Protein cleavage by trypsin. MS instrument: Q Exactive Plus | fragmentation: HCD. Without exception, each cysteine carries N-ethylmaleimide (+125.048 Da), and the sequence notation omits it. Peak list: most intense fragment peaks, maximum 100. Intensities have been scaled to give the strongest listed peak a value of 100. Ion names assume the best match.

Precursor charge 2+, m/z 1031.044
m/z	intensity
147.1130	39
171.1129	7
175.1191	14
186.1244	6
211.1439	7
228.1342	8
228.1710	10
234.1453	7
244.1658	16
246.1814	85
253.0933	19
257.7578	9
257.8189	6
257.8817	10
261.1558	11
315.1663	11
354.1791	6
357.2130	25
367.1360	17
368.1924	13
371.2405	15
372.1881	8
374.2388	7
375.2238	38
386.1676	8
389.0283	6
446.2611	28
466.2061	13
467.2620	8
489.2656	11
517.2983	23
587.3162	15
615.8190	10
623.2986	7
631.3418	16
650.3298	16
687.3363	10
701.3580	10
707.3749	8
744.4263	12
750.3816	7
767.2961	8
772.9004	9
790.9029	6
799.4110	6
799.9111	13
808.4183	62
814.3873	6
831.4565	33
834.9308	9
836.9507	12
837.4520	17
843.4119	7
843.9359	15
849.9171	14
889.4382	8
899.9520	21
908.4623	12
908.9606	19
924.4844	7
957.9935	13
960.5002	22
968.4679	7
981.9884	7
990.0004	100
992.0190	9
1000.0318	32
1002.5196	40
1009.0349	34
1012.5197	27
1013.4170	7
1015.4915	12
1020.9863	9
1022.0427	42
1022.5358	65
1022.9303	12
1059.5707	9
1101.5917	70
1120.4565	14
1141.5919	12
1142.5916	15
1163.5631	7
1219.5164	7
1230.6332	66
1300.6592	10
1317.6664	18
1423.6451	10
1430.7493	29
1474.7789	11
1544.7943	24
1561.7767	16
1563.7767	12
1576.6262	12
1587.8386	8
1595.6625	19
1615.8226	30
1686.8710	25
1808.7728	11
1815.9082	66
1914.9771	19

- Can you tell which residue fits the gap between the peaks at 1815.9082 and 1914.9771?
  A residue mass of 99.0684, that of valine (V), matches the observed gap of 99.0689.

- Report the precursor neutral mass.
  2060.073 Da, found by subtracting 1.00728 from the m/z and multiplying the difference by 2.

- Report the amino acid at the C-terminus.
  The residue is lysine (K).

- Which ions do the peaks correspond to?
  147.1130 (y1+ +K) | 246.1814 (y2+ +V) | 375.2238 (y3+ +E) | 446.2611 (y4+ +A) | 517.2983 (y5+ +A) | 631.3418 (y6+ +N) | 744.4263 (y7+ +L) | 831.4565 (y8+ +S) | 960.5002 (y9+ +E) | 1059.5707 (y10+ +V) | 1474.7789 (y14+) | 371.2405 (b3+ +TLR) | 587.3162 (b5+ +SE) | 701.3580 (b6+ +N) | 889.4382 (b8+ +TS) | 1002.5196 (b9+ +L) | 1101.5917 (b10+ +V) | 1230.6332 (b11+ +E) | 615.8190 (b11++) | 1317.6664 (b12+ +S) | 1430.7493 (b13+ +L) | 1544.7943 (b14+ +N) | 772.9004 (b14++) | 1615.8226 (b15+ +A) | 808.4183 (b15++) | 1686.8710 (b16+ +A) | 843.9359 (b16++) | 1815.9082 (b17+ +E) | 908.4623 (b17++) | 1914.9771 (b18+ +V) | 957.9935 (b18++) | 228.1710 (y2-H2O+) | 357.2130 (y3-H2O+) | 650.3298 (b12-H2O++) | 799.4110 (b15-H2O++) | 799.9111 (b15-NH3++) | 834.9308 (b16-H2O++) | 899.9520 (b17-NH3++) | 1587.8386 (a15+) | 1022.0427 (precursor-H2O++) | 1022.5358 (precursor-NH3++) | 228.1342 (internal-LN) | 315.1663 (internal-SLN) | 386.1676 (internal-NAAE) | 908.9606 (b17++ 13C)

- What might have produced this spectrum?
  * TLRSENTSLVESLNAAEVK | 0.99

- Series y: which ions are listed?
  y1, y2, y3, y4, y5, y6, y7, y8, y9, y10 and y14.

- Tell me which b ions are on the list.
  b3, b5, b6, b8, b9, b10, b11, b12, b13, b14, b15, b16, b17 and b18.

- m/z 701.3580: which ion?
  m/z 701.3580 is labelled b6+, which refers to the first 6 residues (TLRSEN), charge 1+.

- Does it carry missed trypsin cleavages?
  The peptide has 1, after R3.